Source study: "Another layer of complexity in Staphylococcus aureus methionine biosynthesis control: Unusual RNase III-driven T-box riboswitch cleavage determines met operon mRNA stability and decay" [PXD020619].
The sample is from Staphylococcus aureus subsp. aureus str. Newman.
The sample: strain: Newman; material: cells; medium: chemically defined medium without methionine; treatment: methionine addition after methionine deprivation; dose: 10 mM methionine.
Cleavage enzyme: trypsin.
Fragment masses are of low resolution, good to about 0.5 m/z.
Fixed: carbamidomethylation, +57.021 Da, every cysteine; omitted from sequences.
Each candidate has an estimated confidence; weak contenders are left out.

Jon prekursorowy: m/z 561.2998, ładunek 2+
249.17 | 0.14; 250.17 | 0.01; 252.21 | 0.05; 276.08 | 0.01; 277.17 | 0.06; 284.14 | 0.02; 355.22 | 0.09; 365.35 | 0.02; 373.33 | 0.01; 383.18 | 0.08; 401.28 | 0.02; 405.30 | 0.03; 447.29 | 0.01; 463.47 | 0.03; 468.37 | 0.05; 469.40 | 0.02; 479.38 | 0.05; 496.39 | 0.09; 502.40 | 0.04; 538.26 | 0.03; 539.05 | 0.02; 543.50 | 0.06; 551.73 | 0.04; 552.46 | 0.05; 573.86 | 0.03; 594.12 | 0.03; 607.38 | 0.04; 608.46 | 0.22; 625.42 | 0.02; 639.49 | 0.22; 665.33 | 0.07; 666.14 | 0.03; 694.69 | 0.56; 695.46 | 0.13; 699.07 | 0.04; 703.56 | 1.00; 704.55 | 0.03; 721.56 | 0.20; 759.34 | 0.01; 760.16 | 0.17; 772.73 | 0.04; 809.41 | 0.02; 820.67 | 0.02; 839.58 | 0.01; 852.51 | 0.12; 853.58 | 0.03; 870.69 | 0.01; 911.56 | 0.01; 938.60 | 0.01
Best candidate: EGDVIENLPK[Label:13C(6)15N(2)]
Estimated confidence: very strong, 99%
Modifications: a heavy SILAC label on K10 | Molecular formula: C42[13C]6H80N10[15N]2O18 | Mass error: -0.5 ppm | Share of listed intensity explained: 47% | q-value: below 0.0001 | Taxon: Staphylococcus aureus | Order not fixed by the main ion series: E1-G2, P9-K10
Annotated peaks: 252.21 y2, 365.35 y3, 479.38 y4, 608.46 y5, 721.56 y6, 820.67 y7, 468.37 y8^2, 703.56 y6-H2O, 383.18 b4-H2O, 496.39 b5-H2O, 852.51 b8-H2O, 552.46 precursor-H2O^2